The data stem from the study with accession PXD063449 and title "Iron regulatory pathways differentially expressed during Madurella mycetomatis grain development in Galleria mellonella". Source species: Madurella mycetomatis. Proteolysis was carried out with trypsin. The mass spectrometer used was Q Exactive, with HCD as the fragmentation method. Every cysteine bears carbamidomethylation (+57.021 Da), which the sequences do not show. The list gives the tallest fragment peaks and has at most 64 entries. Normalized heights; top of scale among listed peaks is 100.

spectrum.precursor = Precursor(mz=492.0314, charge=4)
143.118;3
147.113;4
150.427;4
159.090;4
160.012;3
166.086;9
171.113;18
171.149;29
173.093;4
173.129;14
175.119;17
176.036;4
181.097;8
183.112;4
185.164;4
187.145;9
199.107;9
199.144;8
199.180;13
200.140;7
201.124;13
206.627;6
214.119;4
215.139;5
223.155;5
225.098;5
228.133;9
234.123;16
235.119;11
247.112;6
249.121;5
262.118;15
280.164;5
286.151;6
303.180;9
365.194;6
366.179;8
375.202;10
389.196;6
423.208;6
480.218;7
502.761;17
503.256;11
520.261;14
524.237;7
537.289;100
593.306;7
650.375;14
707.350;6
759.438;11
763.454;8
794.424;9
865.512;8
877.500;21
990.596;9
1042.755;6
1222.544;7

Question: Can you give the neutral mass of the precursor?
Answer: With 1.00728 as the proton mass, (m/z − 1.00728) × 4 = 1964.096 Da.

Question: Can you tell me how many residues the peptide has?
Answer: Residue count: 17.

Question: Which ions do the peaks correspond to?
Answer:
537.289,y4
171.149,a2
877.500,y7
171.113,internal PT-CO
175.119,y1
173.129,internal TV-CO
650.375,y5
520.261,y4-NH3
201.124,internal TV
235.119,internal PH
303.180,y2
199.107,internal PT
228.133,internal NL
199.144,b2
181.097,internal PT-H2O
763.454,y6
366.179,internal LDH
480.218,internal NLDH
200.140,internal NL-CO
365.194,internal HLN
423.208,y3-NH3
286.151,y2-NH3
214.119,internal VN
183.112,internal TV-H2O

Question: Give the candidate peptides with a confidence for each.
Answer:
1) VVPTVNLDHLNLIPHQR - very strong

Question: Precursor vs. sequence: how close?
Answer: The calculated m/z comes out at 492.0312, for an error of +0.5 ppm.

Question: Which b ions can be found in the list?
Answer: b2.

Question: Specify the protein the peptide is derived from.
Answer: Aspartate-semialdehyde dehydrogenase (MMYC01_207305, A0A175VYF7), residues 69 to 85.